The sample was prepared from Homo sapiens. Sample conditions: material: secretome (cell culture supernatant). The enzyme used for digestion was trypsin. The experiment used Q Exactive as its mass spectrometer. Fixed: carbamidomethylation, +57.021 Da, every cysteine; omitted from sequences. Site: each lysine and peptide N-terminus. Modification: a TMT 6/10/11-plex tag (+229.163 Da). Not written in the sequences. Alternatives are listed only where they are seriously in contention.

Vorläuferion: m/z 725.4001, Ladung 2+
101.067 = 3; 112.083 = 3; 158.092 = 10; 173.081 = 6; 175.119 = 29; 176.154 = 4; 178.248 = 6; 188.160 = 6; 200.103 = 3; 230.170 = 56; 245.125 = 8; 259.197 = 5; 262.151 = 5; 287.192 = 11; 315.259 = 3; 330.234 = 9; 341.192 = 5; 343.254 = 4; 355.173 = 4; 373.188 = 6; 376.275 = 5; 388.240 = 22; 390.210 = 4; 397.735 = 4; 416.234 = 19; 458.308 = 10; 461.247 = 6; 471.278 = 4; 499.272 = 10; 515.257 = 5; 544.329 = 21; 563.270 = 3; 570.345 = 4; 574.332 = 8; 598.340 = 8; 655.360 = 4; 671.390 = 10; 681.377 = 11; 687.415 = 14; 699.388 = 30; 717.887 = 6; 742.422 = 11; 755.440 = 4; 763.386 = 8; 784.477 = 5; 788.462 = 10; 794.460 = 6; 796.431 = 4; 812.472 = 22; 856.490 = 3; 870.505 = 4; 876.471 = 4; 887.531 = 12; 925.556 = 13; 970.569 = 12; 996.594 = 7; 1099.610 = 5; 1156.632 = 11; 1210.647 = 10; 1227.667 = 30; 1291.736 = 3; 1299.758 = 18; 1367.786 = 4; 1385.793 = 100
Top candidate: GEM(+15.99)VTILAQSR (very strong, 99%)
Chemical formula: C58[13C]4H109N16[15N]O20S; Theoretical neutral mass: 1448.7860 Da; Precursor error: -0.2 ppm; Intensity explained: 50%; Bonds covered: 10 of 10; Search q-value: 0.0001; Species: Homo sapiens; Precursor neutral mass: 1448.786 Da
Peak identities: y1-NH3 (158.092) | y1 (175.119) | tag ion (230.170) | y2-NH3 (245.125) | a1 (259.197) | y2 (262.151) | b1 (287.192) | a2 (388.240) | y3 (390.210) | b2 (416.234) | y4 (461.247) | b3-CH4SO (499.272) | b3 (563.270) | y5 (574.332) | b4-CH4SO (598.340) | y6 (687.415) | b5-CH4SO (699.388) | b5 (763.386) | y7 (788.462) | b6-CH4SO (812.472) | y8-NH3 (870.505) | b6 (876.471) | y8 (887.531) | b7-CH4SO (925.556) | y9-CH4SO (970.569) | b8-CH4SO (996.594) | y10-CH4SO (1099.610)